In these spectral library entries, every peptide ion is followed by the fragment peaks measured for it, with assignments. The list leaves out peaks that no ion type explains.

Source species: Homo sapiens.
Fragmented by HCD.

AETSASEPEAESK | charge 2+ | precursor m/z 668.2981
129.102 <9> y1-H2O
130.086 <2> y1-NH3
147.112 <4> y1
161.092 <4> internal TS-CO
171.076 <12> internal TS-H2O
173.092 <32> a2
189.087 <8> internal TS
201.087 <51> b2
234.145 <15> y2
284.124 <8> b3-H2O
298.140 <3> internal PEA
302.134 <14> b3
345.179 <3> y3-H2O
363.188 <3> y3
371.155 <17> b4-H2O
427.181 <12> internal EPEA
434.226 <17> y4
514.212 <4> internal PEAES
547.234 <2> b6
559.251 <4> y11-H2O^2+
658.268 <3> b7-H2O
659.291 <9> precursor-H2O^2+
660.319 <100> y6
771.351 <12> y7-H2O
789.362 <13> y7
858.391 <4> y8-H2O
876.392 <77> y8
929.427 <4> y9-H2O
947.429 <39> y9
1034.468 <34> y10
1135.514 <26> y11
Confidence: high, 99%

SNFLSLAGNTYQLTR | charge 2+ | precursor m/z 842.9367
120.081 <50> imm. F
158.091 <2> y1-NH3
173.128 <3> internal LS-CO
175.119 <24> y1
183.114 <2> internal LS-H2O
185.054 <2> b2-NH3
201.123 <9> internal LS
202.082 <100> b2
233.165 <10> internal FL-CO
242.149 <3> internal QL
261.159 <9> internal FL
273.119 <3> internal GNT
276.167 <11> y2
321.156 <10> a3
332.124 <5> b3-NH3
349.150 <52> b3
389.251 <10> y3
531.258 <11> b5-H2O
549.265 <3> b5
680.373 <3> y5
781.419 <5> y6
895.456 <7> y7
952.480 <64> y8
1006.496 <3> y9-NH3
1023.520 <54> y9
1136.609 <21> y10
1223.641 <48> y11
1336.720 <10> y12
1337.721 <13> y12 isotope
Confidence: high, 99%